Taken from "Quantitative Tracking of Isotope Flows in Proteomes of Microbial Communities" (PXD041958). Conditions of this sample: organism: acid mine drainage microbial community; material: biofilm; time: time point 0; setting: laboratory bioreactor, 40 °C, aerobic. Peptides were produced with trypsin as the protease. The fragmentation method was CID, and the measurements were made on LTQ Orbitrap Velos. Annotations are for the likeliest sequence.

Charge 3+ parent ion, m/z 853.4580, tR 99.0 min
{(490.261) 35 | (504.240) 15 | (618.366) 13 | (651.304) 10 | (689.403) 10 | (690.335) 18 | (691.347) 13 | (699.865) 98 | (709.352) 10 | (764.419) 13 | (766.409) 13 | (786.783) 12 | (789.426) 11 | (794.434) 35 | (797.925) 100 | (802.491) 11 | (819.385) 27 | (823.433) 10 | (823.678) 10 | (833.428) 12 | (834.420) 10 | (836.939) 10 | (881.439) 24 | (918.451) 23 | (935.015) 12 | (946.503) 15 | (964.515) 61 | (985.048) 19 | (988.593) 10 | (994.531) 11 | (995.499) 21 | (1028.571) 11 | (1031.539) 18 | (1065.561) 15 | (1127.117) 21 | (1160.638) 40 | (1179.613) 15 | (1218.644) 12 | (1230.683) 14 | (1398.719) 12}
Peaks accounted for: y4 at 504.240, y6 at 690.335, y7 at 819.385, y8 at 918.451, y9 at 1031.539, y13 at 1398.719, y13++ at 699.865, y15++ at 797.925, b8 at 964.515, b10 at 1160.638, b14++ at 764.419, b17++ at 935.015, y13-NH3++ at 691.347, b7-H2O at 833.428, b8-H2O at 946.503
First choice: ELFKEFGIPVPNGVLVESVEEAR
Posterior probability: 90%
Runners-up: none in contention
Modifications: none
Molecular formula: C117H184N28O36
Monoisotopic mass: 2557.3428 Da
Precursor error: +3.7 ppm
Matched intensity: 56%
Bond coverage: 7 of 22